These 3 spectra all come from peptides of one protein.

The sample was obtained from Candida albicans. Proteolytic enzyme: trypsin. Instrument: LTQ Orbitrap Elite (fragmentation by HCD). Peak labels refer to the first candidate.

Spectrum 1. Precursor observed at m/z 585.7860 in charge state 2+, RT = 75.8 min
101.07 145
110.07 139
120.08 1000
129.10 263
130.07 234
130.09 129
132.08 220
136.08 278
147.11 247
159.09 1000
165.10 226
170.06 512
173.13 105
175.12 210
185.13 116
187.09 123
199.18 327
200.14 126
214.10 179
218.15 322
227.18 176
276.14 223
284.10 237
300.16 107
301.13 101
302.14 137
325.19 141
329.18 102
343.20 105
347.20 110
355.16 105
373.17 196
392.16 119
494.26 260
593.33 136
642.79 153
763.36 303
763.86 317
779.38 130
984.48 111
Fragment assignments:
- immonium F, 120.08
- y(1)-H2O, 129.10
- y(1)-NH3, 130.09
- immonium Y, 136.08
- y(1), 147.11
- immonium W, 159.09
- y(2)-H2O, 200.14
- y(2), 218.15
- b(2)-NH3, 284.10
- b(2), 301.13
- y(3)-H2O, 329.18
- y(3), 347.20
- int(NNY), 392.16
- y(4), 494.26
- y(5), 593.33
- y(8), 984.48
Peptide call: WNNYVFEAK (prob. 0.99)

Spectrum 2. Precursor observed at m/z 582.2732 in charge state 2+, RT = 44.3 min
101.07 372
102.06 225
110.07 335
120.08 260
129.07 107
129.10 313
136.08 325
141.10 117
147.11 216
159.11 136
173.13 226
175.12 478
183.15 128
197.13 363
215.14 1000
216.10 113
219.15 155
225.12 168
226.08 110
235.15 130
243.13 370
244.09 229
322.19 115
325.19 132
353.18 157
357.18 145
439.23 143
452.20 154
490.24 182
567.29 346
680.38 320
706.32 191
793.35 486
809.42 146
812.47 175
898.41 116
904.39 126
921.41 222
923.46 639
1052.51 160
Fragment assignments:
- immonium Q, 101.07
- a(1), 102.06
- y(1), 175.12
- a(2), 215.14
- b(2)-H2O, 225.12
- b(2), 243.13
- b(3)-H2O, 353.18
- y(7)-H2O^2+, 452.20
- y(3), 490.24
- y(5), 706.32
- y(6), 793.35
- y(7)-NH3, 904.39
- y(7), 921.41
Peptide call: ELQSSEWER (prob. 0.99)

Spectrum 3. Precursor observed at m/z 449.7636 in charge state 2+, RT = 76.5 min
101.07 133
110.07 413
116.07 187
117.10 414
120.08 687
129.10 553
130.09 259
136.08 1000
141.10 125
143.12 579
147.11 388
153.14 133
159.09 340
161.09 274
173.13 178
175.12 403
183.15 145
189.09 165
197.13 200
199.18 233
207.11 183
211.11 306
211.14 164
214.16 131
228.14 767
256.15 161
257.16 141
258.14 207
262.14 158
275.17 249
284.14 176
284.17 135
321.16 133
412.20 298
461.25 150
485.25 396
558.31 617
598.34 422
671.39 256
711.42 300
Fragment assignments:
- immonium Q, 101.07
- y(1)-H2O, 129.10
- y(1)-NH3, 130.09
- y(1), 147.11
- immonium W, 159.09
- b(2)-NH3, 211.11
- b(2), 228.14
- y(2)-H2O, 257.16
- y(2)-NH3, 258.14
- y(2), 275.17
- y(3), 461.25
- y(4), 558.31
- y(5), 671.39
Peptide call: VQLPWQK (prob. 0.99)

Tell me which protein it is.
Small ribosomal subunit protein uS4m (CAALFM_CR04140WA, Q5A6Q6).

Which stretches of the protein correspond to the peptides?
WNNYVFEAK (183-191), ELQSSEWER (324-332), VQLPWQK (377-383).

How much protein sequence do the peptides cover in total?
5%, that is 25 of 461 residues.